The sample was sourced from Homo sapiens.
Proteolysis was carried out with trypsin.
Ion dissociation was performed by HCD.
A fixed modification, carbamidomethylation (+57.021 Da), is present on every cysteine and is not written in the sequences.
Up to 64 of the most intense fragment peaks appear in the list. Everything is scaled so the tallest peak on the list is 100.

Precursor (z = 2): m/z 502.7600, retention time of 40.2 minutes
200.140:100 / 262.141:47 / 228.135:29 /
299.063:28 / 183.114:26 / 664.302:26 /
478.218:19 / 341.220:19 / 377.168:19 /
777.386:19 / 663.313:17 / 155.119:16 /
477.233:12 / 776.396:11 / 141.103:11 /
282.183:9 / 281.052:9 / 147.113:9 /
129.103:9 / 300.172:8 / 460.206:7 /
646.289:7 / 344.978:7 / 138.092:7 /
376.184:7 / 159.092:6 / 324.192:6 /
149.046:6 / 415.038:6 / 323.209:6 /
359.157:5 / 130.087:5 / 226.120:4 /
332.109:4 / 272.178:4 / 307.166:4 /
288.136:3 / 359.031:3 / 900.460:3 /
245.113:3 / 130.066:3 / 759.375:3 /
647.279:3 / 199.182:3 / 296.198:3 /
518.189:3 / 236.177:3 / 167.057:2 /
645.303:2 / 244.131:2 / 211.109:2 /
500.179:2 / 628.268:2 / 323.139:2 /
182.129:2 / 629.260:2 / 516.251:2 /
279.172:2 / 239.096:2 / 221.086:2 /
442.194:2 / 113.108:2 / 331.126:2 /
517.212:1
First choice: NLIWTN[Deamidated]DK - high, 95%
Formula: C45H69N11O15 | Calculated monoisotopic mass: 1003.4975 Da
Annotation:
y1-18: 129.10
y1-17: 130.09
y1: 147.11
Imm-W: 159.09
a2: 200.14
b2-17: 211.11
b2: 228.14
y2-18: 244.13
y2-17: 245.11
y2: 262.14
IW-28 internal: 272.18
WT internal: 288.14
IW internal: 300.17
b3-18: 323.21
b3-17: 324.19
TN[Deamidated]D internal: 332.11
b3: 341.22
y3-18: 359.16
y3: 377.17
y4-18: 460.21
y4: 478.22
IWTN[Deamidated] internal: 516.25
WTN[Deamidated]D internal: 518.19
y5-18: 646.29
y5: 664.30
y6-18: 759.38
y6: 777.39